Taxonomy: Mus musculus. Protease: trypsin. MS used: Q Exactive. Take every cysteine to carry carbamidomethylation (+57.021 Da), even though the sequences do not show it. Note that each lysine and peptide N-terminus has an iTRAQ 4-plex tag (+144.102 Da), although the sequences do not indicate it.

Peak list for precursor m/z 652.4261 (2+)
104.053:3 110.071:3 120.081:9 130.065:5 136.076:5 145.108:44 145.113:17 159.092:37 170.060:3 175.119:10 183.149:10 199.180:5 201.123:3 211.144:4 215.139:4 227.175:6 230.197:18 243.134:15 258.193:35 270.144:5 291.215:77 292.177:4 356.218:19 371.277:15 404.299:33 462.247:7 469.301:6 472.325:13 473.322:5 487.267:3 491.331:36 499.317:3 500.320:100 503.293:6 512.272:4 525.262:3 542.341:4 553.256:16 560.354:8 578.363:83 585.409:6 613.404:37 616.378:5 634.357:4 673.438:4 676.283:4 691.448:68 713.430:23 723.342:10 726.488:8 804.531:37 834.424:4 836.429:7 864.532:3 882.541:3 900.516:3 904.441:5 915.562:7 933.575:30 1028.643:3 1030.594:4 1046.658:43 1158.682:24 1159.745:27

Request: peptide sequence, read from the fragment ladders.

The precursor m/z of 652.4261 at charge 2+ translates to a neutral mass of 1302.838 Da.

Take water plus a proton (19.018) as the start and read the y series from the C-terminus:
y1 291.215: +272.197 = K(+144.10)
y2 404.299: +113.084 = L/I
y3 491.331: +87.032 = S
y4 578.363: +87.032 = S
y5 691.448: +113.085 = L/I
y6 804.531: +113.083 = L/I
y7 933.575: +129.044 = E
y8 1046.658: +113.083 = L/I
The last y ion falls 257.19 short of MH+, which corresponds to L/I with the terminal +144.10

b ladder, read from the N-terminal end, beginning with a proton (1.007):
b1 258.193: +257.186 = L/I with the terminal +144.10
b2 371.277: +113.084 = L/I
b3 500.320: +129.043 = E
b4 613.404: +113.084 = L/I
b5 726.488: +113.084 = L/I

With a calculated mass of 1302.837 Da, ILEIISSLK is the matched peptide. Telling L from I takes more than these masses.

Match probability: 0.99
Labelled peaks: {"tag ion": 145.108, "internal-II-CO": 199.180, "internal-IS": 201.123, "internal-LE-CO": 215.139, "internal-II": 227.175, "a1": 230.197, "internal-LE": 243.134, "b1": 258.193, "y1": 291.215, "internal-LEI": 356.218, "b2": 371.277, "y2": 404.299, "internal-LEII": 469.301, "a3": 472.325, "y3-H2O": 473.322, "y3": 491.331, "b3": 500.320, "y4-H2O": 560.354, "y4": 578.363, "a4": 585.409, "b4": 613.404, "y5-H2O": 673.438, "y5": 691.448, "b5": 726.488, "y6": 804.531, "b7-H2O": 882.541, "y7-H2O": 915.562, "y7": 933.575, "y8-H2O": 1028.643, "y8": 1046.658}